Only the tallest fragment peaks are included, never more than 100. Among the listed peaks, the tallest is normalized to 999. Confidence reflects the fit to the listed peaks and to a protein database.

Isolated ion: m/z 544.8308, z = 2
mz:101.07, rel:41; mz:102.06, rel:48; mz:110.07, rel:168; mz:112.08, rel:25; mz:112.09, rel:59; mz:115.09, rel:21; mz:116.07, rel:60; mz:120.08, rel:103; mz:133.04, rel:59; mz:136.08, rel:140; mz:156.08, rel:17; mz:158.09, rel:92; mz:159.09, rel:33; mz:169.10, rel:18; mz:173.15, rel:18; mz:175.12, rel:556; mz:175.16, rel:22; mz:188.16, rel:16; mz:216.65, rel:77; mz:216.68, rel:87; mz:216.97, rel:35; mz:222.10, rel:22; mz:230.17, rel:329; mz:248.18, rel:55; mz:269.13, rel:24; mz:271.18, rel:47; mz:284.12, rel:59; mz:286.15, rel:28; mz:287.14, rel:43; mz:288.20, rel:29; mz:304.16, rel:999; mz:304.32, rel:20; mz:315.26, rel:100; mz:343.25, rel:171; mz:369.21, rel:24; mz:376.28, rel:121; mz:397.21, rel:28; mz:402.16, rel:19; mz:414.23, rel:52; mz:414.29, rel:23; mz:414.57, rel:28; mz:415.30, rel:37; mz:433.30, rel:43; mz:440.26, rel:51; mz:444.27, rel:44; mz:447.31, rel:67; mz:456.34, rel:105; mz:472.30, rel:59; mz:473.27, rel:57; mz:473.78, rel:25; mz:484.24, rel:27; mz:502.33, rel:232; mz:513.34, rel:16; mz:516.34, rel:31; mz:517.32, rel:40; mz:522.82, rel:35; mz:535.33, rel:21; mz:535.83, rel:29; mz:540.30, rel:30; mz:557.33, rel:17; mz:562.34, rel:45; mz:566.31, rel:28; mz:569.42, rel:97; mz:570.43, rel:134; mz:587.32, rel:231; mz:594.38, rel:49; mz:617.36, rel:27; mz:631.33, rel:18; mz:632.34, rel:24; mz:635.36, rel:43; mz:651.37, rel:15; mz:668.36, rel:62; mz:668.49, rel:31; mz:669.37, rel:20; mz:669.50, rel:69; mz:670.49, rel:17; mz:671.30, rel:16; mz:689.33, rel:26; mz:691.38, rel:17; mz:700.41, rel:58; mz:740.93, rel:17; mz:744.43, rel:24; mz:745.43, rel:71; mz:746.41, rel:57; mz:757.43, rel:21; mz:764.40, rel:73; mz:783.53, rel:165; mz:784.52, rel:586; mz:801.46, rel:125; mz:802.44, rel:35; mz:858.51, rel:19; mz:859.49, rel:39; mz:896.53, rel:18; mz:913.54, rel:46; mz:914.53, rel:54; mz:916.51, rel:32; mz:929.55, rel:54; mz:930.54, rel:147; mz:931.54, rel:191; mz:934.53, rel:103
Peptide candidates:
- (+229.16)-LEDLTLR - very strong, 99%
Modified residues: a TMT 6/10/11-plex tag on the N-terminus | Chemical formula: C45[13C]4H86N11[15N]O15 | Calculated mass: 1087.6440 Da | Explained intensity: 30% | Cleavages seen: 6 of 6 | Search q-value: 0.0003 | From protein: Hypoxia up-regulated protein 1 (Hyou1, Q63617) | Position in protein: 723-729 | Species: Rattus norvegicus | Observed mass: 1087.647 Da | Residues whose order the peaks leave open: none
Ion assignments: 175.12 y1, 230.17 tag ion, 502.33 y4, 587.32 b3, 343.25 b1, 801.46 b5, 315.26 a1, 158.09 y1-NH3, 112.09 imm R-NH3, 472.30 b2, 700.41 b4, 746.41 y6, 914.53 b6, 102.06 imm E, 271.18 y2-NH3, 288.20 y2, 535.83 precursor-H2O++, 617.36 y5, 896.53 b6-H2O

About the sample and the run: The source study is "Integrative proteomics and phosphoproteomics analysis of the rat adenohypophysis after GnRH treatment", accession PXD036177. The sample comes from Rattus norvegicus. Sample conditions: material: adenohypophysis; multiplexed conditions: negative control and GnRH (gonadorelin) treated. Protein cleavage by trypsin. The instrument was Q Exactive HF, and the fragmentation method was HCD.